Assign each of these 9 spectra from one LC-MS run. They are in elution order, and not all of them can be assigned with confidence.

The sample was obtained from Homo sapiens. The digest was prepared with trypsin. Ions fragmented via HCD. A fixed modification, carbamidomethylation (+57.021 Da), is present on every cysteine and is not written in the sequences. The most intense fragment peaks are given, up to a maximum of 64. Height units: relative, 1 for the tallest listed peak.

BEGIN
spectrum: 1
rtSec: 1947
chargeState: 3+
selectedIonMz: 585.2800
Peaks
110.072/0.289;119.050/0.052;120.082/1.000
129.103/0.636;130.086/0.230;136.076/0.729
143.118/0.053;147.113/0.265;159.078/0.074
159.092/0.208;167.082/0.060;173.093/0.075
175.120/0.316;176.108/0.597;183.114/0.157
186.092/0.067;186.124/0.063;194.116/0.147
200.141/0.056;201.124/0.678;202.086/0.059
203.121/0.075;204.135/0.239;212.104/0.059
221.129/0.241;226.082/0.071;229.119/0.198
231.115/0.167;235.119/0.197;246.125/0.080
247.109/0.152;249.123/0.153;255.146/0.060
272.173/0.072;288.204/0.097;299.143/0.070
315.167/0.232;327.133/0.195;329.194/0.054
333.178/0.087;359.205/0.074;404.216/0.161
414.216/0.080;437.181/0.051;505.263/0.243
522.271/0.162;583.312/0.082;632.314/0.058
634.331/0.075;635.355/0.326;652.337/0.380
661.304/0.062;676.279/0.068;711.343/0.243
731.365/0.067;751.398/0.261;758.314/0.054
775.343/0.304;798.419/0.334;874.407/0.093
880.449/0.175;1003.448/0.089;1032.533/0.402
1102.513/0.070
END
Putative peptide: FTQDTQ(deam)PHYIYSPR
Conf.: 0.50
Alternatives: FTQ(deam)DTQPHYIYSPR, 0.45
Observed mass: 1752.818 Da
Peak labels (first sequence): imm(F) at 120.082, imm(Y) at 136.076, y8 at 1032.533, y6 at 798.419, y5 at 635.355, y1 at 175.120, imm(H) at 110.072, a2 at 221.129, b2-H2O at 231.115, y4 at 522.271, b2 at 249.123, int HYI at 414.216, y3 at 359.205, y2 at 272.173, y2-NH3 at 255.146

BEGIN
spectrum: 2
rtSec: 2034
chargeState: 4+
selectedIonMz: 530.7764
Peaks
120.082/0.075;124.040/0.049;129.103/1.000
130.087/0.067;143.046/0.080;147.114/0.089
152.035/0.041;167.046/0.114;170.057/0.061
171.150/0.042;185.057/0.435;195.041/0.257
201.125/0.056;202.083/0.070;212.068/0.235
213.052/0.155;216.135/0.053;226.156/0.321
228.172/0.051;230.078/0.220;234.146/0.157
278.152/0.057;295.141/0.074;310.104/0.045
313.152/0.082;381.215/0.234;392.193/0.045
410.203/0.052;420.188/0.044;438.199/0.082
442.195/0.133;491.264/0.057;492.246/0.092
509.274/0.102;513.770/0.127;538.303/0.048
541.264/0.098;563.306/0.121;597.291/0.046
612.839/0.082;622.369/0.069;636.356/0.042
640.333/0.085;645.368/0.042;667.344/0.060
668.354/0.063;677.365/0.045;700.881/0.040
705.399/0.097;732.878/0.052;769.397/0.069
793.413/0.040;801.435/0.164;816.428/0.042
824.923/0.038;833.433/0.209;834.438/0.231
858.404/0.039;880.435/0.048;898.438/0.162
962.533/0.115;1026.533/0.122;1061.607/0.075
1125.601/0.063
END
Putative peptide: DNPKPSQEVVKEM(ox)IQFSK
Conf.: 0.99
Observed mass: 2119.076 Da; Residues the ladder does not order: D1-N2, P3-K4, P5-Q7, M13-I14
Peak labels: y1-H2O at 129.103, int PK at 226.156, b2-H2O at 212.068, y3 at 381.215, y7-CH4SO at 834.438, b2 at 230.078, y14++ at 833.433, y14-CH4SO++ at 801.435, y7 at 898.438, y2 at 234.146, b2-NH3 at 213.052, int PSQE at 442.195, y8++ at 513.770, y8 at 1026.533, y9++ at 563.306, y8-CH4SO at 962.533, y4 at 509.274, int PSQEV at 541.264, y6-CH4SO at 705.399, y4-NH3 at 492.246, y1 at 147.114, int PSQEVV at 640.333, y10++ at 612.839, int PSQ at 313.152, b4-NH3 at 438.199, y9-CH4SO at 1061.607, imm(F) at 120.082, int PSQ-H2O at 295.141, a2 at 202.083, y6 at 769.397, y1-NH3 at 130.087, y11-H2O++ at 668.354, y9 at 1125.601, b12-H2O++ at 667.344, y4-H2O at 491.264, y2-H2O at 216.135, y12-NH3++ at 732.878, int VK at 228.172, y7-H2O at 880.435, int PKPSQ at 538.303, y11++ at 677.365, b3-NH3 at 310.104, y14-NH3++ at 824.923

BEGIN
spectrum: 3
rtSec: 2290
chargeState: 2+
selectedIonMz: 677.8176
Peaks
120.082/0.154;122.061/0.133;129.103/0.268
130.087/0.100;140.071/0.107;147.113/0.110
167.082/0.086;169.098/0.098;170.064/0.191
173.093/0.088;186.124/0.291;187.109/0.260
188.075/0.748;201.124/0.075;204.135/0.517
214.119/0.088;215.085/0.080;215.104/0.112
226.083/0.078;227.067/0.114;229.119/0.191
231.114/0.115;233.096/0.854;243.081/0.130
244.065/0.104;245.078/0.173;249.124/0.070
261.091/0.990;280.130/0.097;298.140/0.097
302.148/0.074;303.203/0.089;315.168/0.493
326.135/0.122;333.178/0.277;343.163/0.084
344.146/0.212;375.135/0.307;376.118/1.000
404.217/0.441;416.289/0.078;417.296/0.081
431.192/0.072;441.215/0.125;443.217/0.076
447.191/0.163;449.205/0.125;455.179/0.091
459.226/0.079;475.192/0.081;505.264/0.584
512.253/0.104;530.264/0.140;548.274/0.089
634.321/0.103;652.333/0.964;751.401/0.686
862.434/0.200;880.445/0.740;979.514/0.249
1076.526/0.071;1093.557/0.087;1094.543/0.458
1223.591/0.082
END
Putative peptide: MEN(deam)VEVFTAEGK
Conf.: 0.99
Observed mass: 1353.621 Da; Residues the ladder does not order: none
Peak labels: b3 at 376.118, b2 at 261.091, y6 at 652.333, a2 at 233.096, y8 at 880.445, y7 at 751.401, y5 at 505.264, y2 at 204.135, y3-H2O at 315.168, y10 at 1094.543, y4 at 404.217, y2-H2O at 186.124, y3 at 333.178, y1-H2O at 129.103, y2-NH3 at 187.109, y9 at 979.514, int EN(deam)V at 344.146, y8-H2O at 862.434, int VE at 229.119, int EN(deam) at 245.078, a4 at 447.191, imm(F) at 120.082, b2-H2O at 243.081, int FTAE at 449.205, int EN(deam)V-H2O at 326.135, int FT-H2O at 231.114, int EN(deam)-H2O at 227.067, int N(deam)V at 215.104, y1 at 147.113, y6-H2O at 634.321, y1-NH3 at 130.087, int TA at 173.093, y11 at 1223.591, b4 at 475.192, int N(deam)VEV at 443.217, int VE-CO at 201.124, y10-H2O at 1076.526, int FT at 249.124

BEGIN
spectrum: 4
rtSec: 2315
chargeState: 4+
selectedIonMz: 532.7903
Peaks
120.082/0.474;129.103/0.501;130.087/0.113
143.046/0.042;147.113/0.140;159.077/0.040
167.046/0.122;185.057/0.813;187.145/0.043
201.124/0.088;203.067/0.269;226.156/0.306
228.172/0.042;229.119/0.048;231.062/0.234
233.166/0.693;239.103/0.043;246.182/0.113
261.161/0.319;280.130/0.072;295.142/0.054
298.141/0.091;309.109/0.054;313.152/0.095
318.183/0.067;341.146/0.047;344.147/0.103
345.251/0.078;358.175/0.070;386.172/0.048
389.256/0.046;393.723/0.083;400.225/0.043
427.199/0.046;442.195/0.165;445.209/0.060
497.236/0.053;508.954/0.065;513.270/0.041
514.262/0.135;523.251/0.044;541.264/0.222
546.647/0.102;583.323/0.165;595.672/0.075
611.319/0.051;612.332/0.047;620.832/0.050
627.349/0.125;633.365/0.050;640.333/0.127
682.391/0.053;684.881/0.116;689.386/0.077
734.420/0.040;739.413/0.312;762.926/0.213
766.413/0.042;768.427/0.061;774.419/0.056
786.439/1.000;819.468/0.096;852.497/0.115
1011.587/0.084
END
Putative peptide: DDLFLGVKDNPKPSQEVVK
Conf.: 0.99
Observed mass: 2127.132 Da; Residues the ladder does not order: D9-N10, P11-K12, S14-E16
Peak labels: y7 at 786.439, y1-H2O at 129.103, imm(F) at 120.082, a2 at 203.067, b2 at 231.062, int PSQEV at 541.264, y14++ at 762.926, int PSQE at 442.195, y1 at 147.113, int PSQEVV at 640.333, y12++ at 684.881, y2 at 246.182, y1-NH3 at 130.087, b3 at 344.147, y15+++ at 546.647, y15++ at 819.468, int PSQ at 313.152, y9 at 1011.587, y7++ at 393.723, y3 at 345.251, y6 at 689.386, y16+++ at 595.672, int KDN at 358.175, int FLG at 318.183, y14+++ at 508.954, y7-H2O at 768.427, int PSQ-H2O at 295.142, y17+++ at 633.365, y11++ at 620.832, y2-H2O at 228.172, y13++ at 734.420

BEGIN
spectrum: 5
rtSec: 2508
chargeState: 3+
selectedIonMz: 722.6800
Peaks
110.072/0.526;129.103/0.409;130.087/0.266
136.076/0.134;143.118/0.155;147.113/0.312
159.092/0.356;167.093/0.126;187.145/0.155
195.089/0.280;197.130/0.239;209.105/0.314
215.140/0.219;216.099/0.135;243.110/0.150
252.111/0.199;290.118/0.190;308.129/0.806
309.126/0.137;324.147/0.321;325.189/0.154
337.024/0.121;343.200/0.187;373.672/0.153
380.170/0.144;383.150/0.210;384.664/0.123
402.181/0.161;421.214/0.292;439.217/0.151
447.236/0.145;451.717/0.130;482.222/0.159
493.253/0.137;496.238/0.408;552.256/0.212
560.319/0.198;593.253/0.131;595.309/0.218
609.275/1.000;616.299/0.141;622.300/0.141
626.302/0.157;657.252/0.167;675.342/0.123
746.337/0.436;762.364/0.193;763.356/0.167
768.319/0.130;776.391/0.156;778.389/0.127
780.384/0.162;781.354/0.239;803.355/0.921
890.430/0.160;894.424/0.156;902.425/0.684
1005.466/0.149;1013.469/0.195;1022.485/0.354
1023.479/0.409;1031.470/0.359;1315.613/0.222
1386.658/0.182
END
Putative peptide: AGLTNWHAGN(deam)IEVGHGMICK
Conf.: 0.90
Observed mass: 2165.018 Da; Residues the ladder does not order: A1-T4, N5-W6, G9-N10, I11-C19
Peak labels: imm(H) at 110.072, y1-H2O at 129.103, b10 at 1023.479, imm(W) at 159.092, y1 at 147.113, y1-NH3 at 130.087, y12 at 1315.613, int GHGM at 383.150, int GHG at 252.111, y9-NH3 at 1013.469, y14++ at 762.364, y2-NH3 at 290.118, b4 at 343.200, y13 at 1386.658, b7-NH3 at 763.356, b7 at 780.384, int TNW at 402.181, b9-H2O at 890.430, b6-NH3 at 626.302, b4-H2O at 325.189, int HGMI at 439.217, b10-H2O at 1005.466

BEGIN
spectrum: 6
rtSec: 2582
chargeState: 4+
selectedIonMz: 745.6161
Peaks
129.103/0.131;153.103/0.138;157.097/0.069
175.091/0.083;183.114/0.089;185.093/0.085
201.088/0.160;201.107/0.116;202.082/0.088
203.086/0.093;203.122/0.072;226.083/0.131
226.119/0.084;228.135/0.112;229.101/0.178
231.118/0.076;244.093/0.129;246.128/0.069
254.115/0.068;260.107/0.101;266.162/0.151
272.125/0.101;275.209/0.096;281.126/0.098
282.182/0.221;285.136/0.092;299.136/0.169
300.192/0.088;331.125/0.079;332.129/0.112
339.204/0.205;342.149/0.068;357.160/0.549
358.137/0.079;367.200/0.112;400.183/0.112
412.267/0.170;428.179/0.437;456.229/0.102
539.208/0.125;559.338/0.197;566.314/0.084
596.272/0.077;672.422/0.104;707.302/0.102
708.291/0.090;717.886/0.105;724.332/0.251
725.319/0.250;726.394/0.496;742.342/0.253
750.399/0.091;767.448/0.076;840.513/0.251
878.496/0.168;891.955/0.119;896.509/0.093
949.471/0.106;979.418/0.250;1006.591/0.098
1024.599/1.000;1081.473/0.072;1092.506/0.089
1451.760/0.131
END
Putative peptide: EAALN(deam)NQPMQVMAEPSNEPSPALFHKK
Conf.: 0.50
Alternatives: EAALNN(deam)QPMQVMAEPSNEPSPALFHKK, 0.25; EAALNNQ(deam)PMQVMAEPSNEPSPALFHKK, 0.15
Observed mass: 2978.435 Da
Peak labels (first sequence): y9 at 1024.599, int QPM at 357.160, y13++ at 726.394, int EPSN at 428.179, b7 at 742.342, y7 at 840.513, b7-H2O at 724.332, b7-NH3 at 725.319, int PAL at 282.182, y4 at 559.338, int PM at 229.101, y3 at 412.267, int PSN at 299.136, b2 at 201.088, int HK at 266.162, y1-H2O at 129.103, y13 at 1451.760, int NE-H2O at 226.083, int NE at 244.093, y16++ at 891.955, int PM-CO at 201.107, b4-H2O at 367.200, int QV at 228.135, int MAE at 332.129, y5 at 672.422, int PMQV at 456.229, int MQ at 260.107, b3 at 272.125, y9-H2O at 1006.591, int PSN-H2O at 281.126, y2 at 275.209, int MA at 203.086, int FH at 285.136, int SN at 202.082, int PS at 185.093, int PALFH at 566.314, int QP at 226.119, int MA-CO at 175.091, int SNE at 331.125, int N(deam)NQ at 358.137, b6-H2O at 596.272, int VM at 231.118, int VM-CO at 203.122, b10-NH3 at 1081.473, int PS-CO at 157.097, b3-H2O at 254.115

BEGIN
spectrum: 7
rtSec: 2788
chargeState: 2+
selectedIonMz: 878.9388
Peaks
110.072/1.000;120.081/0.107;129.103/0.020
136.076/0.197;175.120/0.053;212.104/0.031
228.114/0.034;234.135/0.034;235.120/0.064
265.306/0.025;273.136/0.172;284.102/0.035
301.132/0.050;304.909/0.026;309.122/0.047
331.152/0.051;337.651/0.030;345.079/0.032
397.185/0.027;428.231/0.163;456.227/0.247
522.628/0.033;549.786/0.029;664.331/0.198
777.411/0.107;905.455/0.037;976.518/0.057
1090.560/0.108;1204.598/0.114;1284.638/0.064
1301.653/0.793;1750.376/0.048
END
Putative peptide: (ac)-LYHPNNAQLGMAVMR
Conf.: 0.99
Observed mass: 1755.863 Da; Residues the ladder does not order: L1-H3, A7-Q8, G10-M14
Peak labels: imm(H) at 110.072, y12 at 1301.653, b3 at 456.227, y6 at 664.331, imm(Y) at 136.076, int YH-CO at 273.136, a3 at 428.231, y11 at 1204.598, y10 at 1090.560, y7 at 777.411, y12-NH3 at 1284.638, int HP at 235.120, y9 at 976.518, y1 at 175.120, int YH at 301.132, int PN at 212.104, int PNNA at 397.185

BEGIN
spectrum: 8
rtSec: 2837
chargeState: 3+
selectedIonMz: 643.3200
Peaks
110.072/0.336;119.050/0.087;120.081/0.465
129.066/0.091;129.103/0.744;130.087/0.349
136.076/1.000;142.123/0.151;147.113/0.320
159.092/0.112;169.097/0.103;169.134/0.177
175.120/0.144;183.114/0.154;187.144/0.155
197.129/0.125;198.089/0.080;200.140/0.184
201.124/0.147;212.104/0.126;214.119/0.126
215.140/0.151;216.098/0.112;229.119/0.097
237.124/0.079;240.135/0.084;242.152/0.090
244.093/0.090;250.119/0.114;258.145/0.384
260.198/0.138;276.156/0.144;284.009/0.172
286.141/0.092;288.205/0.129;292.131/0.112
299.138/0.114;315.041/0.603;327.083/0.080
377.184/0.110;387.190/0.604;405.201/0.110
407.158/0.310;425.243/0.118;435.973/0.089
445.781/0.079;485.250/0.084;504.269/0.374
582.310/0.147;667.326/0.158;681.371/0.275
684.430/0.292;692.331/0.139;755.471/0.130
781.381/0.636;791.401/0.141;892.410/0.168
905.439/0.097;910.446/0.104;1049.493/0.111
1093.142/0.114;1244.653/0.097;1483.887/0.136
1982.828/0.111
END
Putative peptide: LTYQDAVNLQNYVEEK isolated at M+1
Conf.: 0.85
Observed mass: 1926.938 Da (M+1 peak); Residues the ladder does not order: L1-T2, Y3-A6, L9-Q10
Peak labels: imm(Y) at 136.076, y1-H2O at 129.103, y6 at 781.381, y3-H2O at 387.190, y2-H2O at 258.145, y4 at 504.269, y1-NH3 at 130.087, y1 at 147.113, int YQD at 407.158, y7-NH3 at 892.410, y5 at 667.326, a2 at 187.144, b2 at 215.140, y2 at 276.156, b7 at 791.401, b6 at 692.331, b2-H2O at 197.129, y3 at 405.201, int NYV at 377.184, b8 at 905.439, int DAV at 286.141

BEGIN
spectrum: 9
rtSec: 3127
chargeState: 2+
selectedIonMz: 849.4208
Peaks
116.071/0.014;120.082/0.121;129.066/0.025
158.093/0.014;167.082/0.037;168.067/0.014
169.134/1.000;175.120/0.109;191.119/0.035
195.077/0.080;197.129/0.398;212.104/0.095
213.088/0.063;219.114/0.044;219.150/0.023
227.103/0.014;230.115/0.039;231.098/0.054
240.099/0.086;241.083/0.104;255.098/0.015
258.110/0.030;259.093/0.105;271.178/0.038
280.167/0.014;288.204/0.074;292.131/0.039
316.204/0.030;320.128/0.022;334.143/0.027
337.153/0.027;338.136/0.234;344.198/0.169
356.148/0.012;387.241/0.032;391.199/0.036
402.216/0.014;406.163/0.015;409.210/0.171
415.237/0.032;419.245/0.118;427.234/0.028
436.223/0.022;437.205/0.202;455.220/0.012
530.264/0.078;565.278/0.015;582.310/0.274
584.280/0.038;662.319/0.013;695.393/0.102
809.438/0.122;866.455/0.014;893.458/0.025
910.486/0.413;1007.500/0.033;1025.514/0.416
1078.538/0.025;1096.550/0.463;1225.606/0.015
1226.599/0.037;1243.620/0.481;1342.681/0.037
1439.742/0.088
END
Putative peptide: QEPVFADTNIYMLR isolated at M+1
Conf.: 0.70
Alternatives: Q(deam)EPVFADTNIYMLR, 0.15
Observed mass: 1696.827 Da (M+1 peak)
Peak labels (first sequence): int PV-CO at 169.134, y10 at 1243.620, y9 at 1096.550, y8 at 1025.514, y7 at 910.486, int PV at 197.129, y4 at 582.310, b3-NH3 at 338.136, b4-NH3 at 437.205, int PVF at 344.198, y6 at 809.438, imm(F) at 120.082, y3 at 419.245, y1 at 175.120, b2-NH3 at 241.083, y5 at 695.393, y12 at 1439.742, b2-H2O at 240.099, int PVFAD at 530.264, y2 at 288.204, int FA at 219.114, a2 at 230.115, y2-NH3 at 271.178, b5-NH3 at 584.280, y11 at 1342.681, y10-NH3 at 1226.599, int NIY at 391.199, int FA-CO at 191.119, y8-H2O at 1007.500, int PVFA at 415.237, b2 at 258.110, b3-H2O at 337.153, int FAD at 334.143, y7-NH3 at 893.458, y9-H2O at 1078.538, b4-H2O at 436.223, y4-NH3 at 565.278, y10-H2O at 1225.606, y1-NH3 at 158.093, y3-NH3 at 402.216, int EP at 227.103